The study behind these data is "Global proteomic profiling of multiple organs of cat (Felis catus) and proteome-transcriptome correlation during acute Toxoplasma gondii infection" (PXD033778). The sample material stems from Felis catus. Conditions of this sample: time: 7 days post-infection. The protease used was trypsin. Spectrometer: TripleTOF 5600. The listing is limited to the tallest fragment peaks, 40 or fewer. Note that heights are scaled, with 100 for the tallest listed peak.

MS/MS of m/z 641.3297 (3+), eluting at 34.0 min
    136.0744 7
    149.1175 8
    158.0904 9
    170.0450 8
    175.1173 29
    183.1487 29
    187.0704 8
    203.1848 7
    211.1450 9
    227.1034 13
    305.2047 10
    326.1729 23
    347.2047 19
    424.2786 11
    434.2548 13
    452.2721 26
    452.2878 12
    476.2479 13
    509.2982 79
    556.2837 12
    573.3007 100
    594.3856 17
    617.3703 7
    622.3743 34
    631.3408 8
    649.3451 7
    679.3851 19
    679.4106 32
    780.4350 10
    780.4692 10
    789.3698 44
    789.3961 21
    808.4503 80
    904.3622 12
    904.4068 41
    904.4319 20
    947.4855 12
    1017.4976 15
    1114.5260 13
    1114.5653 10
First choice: [+304.2054]-FGIGEPLDSEPETAR, 0.99
Precursor error: -3.3 ppm | Matched intensity: 73% | Bonds covered: 12 of 14 | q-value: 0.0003 | From protein: Titin (TTN, A0ABI8A553) | Location: 18440-18454 | Protein's organism: Felis catus | Precursor neutral mass: 1920.967 Da | Order taken from the database: S9-E10, T13-A14
Ion assignments: y1-NH3 (158.0904), y1 (175.1173), int PL-CO (183.1487), int GE (187.0704), int PL (211.1450), int EP (227.1034), int PLD (326.1729), y3 (347.2047), a1 (424.2786), b1 (452.2878), y4 (476.2479), b2 (509.2982), y5 (573.3007), a3 (594.3856), b3 (622.3743), b4 (679.4106), y7 (789.3698), b5 (808.4503), y8 (904.4068), y9 (1017.4976), y10 (1114.5260)